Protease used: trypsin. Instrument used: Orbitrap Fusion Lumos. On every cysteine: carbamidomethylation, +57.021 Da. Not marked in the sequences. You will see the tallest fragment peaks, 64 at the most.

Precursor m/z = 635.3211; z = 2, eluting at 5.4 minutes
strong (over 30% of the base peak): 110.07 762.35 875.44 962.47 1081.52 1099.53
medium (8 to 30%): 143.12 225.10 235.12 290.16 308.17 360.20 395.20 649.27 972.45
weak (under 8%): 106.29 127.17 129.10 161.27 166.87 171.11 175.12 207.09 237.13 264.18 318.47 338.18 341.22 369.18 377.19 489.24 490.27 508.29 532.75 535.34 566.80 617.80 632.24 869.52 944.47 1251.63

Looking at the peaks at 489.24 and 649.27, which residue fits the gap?
gap=160.03; residue=cysteine (C) with carbamidomethylation; residue mass=160.03

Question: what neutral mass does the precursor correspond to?
Using (m/z − 1.00728) × 2, the mass is 1268.628 Da.

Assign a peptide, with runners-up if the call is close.
AVHSLLCEGGAR (prob. 0.99)

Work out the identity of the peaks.
Imm-H 110.07, a2 143.12, b2 171.11, y1 175.12, internal-HS-H2O 207.09, internal-HS 225.10, internal-VH 237.13, b3-H2O 290.16, b3 308.17, internal-HSL 338.18, y4 360.20, b4-H2O 377.19, b4 395.20, y5 489.24, b5-H2O 490.27, b5 508.29, y6-NH3 632.24, y6 649.27, y7 762.35, y8 875.44, y9-H2O 944.47, y9 962.47, y10-H2O 1081.52, y10 1099.53

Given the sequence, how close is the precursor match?
The calculated value is m/z 635.3221, and the resulting error is -1.5 ppm.

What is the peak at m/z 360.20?
m/z 360.20 is y4: the last 4 residues (GGAR), charge 1+.